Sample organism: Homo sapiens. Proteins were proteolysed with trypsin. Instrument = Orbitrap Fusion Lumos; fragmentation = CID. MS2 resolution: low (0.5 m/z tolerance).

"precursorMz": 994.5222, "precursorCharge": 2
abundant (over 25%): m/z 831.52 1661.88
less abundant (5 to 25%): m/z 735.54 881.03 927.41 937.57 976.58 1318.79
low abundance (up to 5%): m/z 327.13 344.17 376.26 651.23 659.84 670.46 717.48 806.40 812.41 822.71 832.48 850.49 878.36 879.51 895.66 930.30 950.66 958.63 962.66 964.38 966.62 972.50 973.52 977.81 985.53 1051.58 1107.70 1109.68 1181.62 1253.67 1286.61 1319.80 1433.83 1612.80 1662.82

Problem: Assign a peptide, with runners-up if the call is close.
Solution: NLVPMDPNGLSDPYVK[TMT6plex]
How sure: 0.99
Other candidates: none

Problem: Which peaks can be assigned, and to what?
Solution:
mz,ion
327.13,b3
376.26,y1
659.84,y10++
670.46,b6
717.48,y4-H2O
735.54,y4
822.71,y13-H2O++
831.52,y13++
850.49,y5
881.03,y14++
937.57,y6
1051.58,b10
1107.70,y8
1253.67,b12
1318.79,y10
1319.80,y10 isotope
1433.83,y11
1612.80,b15
1661.88,y13
1662.82,y13 isotope